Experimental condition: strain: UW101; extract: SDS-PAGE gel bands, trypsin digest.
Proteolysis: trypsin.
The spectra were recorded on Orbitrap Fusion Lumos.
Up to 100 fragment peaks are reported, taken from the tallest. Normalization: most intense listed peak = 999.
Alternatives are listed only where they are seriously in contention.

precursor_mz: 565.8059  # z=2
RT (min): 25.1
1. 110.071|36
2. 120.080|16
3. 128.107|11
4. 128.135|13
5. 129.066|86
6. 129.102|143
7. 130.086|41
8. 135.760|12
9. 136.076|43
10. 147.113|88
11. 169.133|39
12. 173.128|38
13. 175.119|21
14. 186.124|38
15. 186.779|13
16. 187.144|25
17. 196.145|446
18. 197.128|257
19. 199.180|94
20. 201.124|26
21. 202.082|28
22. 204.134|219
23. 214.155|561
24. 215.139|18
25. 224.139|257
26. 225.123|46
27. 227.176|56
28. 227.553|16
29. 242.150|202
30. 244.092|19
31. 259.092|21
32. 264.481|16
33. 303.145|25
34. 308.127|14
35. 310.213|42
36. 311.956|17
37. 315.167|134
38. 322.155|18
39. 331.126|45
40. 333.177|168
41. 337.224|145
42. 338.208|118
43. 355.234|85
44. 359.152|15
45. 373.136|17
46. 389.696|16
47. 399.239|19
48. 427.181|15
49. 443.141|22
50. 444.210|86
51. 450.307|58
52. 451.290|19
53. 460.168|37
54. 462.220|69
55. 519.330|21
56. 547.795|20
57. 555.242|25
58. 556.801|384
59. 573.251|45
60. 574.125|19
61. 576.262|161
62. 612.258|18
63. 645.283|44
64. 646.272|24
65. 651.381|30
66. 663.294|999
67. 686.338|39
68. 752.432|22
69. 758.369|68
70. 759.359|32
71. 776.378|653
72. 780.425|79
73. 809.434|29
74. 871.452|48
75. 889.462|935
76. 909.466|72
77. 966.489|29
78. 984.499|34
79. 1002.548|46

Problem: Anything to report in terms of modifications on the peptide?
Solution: No.

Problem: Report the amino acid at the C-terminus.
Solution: K (lysine).

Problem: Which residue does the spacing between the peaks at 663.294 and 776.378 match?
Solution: The difference is 113.084, which corresponds to leucine or isoleucine (L/I), residue mass 113.084.

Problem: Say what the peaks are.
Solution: 147.113: y1 +K, 204.134: y2 +G, 333.177: y3 +E, 462.220: y4 +E, 576.262: y5 +N, 663.294: y6 +S, 776.378: y7 +L, 889.462: y8 +L, 1002.548: y9 +I, 242.150: b2 +QI, 355.234: b3 +L, 984.499: b9, 129.102: y1-18, 130.086: y1-17, 186.124: y2-18, 315.167: y3-18, 444.210: y4-18, 645.283: y6-18, 646.272: y6-17, 758.369: y7-18, 871.452: y8-18, 224.139: b2-18, 225.123: b2-17, 337.224: b3-18, 338.208: b3-17, 450.307: b4-18, 451.290: b4-17, 651.381: b6-18, 780.425: b7-18, 909.466: b8-18, 966.489: b9-18, 214.155: a2, 556.801: precursor-18(2+), 173.128: int(LS-28), 199.180: int(IL-28), 201.124: int(LS), 202.082: int(SN), 227.176: int(IL), 244.092: int(NE), 259.092: int(EE), 331.126: int(SNE), 373.136: int(NEE), 460.168: int(SNEE)

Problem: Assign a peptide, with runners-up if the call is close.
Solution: QILLSNEEGK (0.99)